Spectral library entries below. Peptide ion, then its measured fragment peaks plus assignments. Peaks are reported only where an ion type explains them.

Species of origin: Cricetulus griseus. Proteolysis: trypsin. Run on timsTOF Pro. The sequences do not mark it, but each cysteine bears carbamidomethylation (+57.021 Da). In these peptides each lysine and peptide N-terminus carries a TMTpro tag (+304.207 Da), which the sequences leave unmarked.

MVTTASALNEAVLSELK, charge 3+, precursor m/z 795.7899
1322.692:1000 (b10) / 877.478:611 (b6-H2O) / 780.476:469 (y4) / 966.524:462 (b7) / 1079.609:368 (b8) / 893.565:345 (y5) / 693.448:330 (y3) / 564.400:308 (y2) /
948.512:300 (b7-H2O) / 451.320:279 (y1) / 895.490:251 (b6) / 737.419:249 (b4) / 992.625:207 (y6) / 808.453:188 (b5) / 636.375:167 (b3) / 305.214:122 (intact tag) /
535.317:119 (b2) / 436.253:60 (b1) / 790.449:58 (b5-H2O) / 315.130:32 (int. NEA)
Probability correct: 99%